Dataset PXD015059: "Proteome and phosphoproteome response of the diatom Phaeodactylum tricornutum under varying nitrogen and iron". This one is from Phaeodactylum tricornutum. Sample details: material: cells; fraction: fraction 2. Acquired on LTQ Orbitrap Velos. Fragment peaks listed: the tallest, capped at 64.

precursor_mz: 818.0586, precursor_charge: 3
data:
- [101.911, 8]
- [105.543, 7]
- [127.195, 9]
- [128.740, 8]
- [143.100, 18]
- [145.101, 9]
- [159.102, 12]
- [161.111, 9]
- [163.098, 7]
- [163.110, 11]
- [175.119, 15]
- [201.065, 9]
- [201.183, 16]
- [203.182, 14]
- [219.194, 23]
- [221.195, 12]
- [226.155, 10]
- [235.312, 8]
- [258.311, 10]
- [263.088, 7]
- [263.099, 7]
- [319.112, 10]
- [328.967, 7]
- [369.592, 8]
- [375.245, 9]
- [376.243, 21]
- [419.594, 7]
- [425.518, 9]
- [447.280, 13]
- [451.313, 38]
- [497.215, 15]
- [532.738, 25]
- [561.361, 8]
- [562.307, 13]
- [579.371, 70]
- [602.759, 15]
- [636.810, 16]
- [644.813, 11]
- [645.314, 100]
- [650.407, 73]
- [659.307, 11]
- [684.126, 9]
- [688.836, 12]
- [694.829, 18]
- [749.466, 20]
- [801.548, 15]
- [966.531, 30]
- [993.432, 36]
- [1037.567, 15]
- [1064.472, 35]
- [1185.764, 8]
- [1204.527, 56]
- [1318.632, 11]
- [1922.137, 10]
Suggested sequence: (itraq8)-AADNSDDAAS(ph)IAGC(cam)VAGAK(itraq8)
Estimated confidence: 99%
Modified residues: an iTRAQ 8-plex tag on the N-terminus, phosphorylation on S10, carbamidomethylation on C14 and an iTRAQ 8-plex tag on K19; Formula: C83[13C]14H163N28[15N]2O39PS; Theoretical neutral mass: 2451.1562 Da; Mass error: -0.9 ppm; Share of listed intensity explained: 48%; Bonds covered: 12 of 18
Ion assignments: {"y1++": 226.155, "y5++": 375.245, "b1": 376.243, "b2": 447.280, "y1": 451.313, "y3-H2O": 561.361, "b3": 562.307, "y3": 579.371, "y4": 650.407, "y10++": 659.307, "y11++": 694.829, "y5": 749.466, "y7": 966.531, "b7": 993.432, "y8": 1037.567, "b8": 1064.472, "b10-H3PO4": 1204.527}